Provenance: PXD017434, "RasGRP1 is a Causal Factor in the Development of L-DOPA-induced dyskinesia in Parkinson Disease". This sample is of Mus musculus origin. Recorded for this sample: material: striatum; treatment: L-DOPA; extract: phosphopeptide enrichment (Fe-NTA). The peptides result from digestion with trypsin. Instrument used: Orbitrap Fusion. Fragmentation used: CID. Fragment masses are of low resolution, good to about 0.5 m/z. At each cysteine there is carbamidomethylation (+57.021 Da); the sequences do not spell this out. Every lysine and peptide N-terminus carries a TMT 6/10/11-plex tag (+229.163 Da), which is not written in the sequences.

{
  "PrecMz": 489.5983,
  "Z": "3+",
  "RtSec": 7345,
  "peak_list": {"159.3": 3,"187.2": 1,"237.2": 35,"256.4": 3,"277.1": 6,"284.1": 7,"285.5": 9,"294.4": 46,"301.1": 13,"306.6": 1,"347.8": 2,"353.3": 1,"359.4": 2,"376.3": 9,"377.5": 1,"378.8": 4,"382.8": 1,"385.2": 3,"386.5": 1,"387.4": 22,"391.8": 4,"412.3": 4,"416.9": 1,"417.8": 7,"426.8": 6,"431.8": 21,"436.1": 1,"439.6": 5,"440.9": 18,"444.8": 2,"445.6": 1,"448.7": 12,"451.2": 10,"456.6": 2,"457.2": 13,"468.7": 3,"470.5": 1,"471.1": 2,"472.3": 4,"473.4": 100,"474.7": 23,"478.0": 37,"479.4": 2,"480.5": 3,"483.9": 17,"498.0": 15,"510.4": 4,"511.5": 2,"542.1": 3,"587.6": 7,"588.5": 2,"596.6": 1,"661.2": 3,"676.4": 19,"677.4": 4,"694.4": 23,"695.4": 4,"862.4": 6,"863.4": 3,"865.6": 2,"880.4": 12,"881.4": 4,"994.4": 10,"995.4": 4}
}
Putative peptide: LS[Phospho]PSWNPK
Conf.: very strong, 99%
Molecular formula: C59[13C]8H106N13[15N]2O19P; Share of listed intensity explained: 69%; Bond coverage: 5 of 7; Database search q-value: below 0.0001; Taxon: Mus musculus; Residues the ladder does not order: L1-S2, P3-S4
Annotation: y2++ (237.2); y3++ (294.4); b4++ (347.8); y1 (376.3); y4++ (387.4); b5-H3PO4++ (391.8); b2-H3PO4 (412.3); b5-H2O++ (431.8); b5++ (440.9); b6-H3PO4++ (448.7); precursor-H3PO4+++ (457.2); y2 (473.4); y6++ (479.4); precursor-H2O+++ (483.9); b6++ (498.0); b2 (510.4); b2 isotope (511.5); b4-H2O (676.4); b4-H2O isotope (677.4); b4 (694.4); b4 isotope (695.4); b5-H2O (862.4); b5-H2O isotope (863.4); b5 (880.4); b5 isotope (881.4); b6 (994.4); b6 isotope (995.4)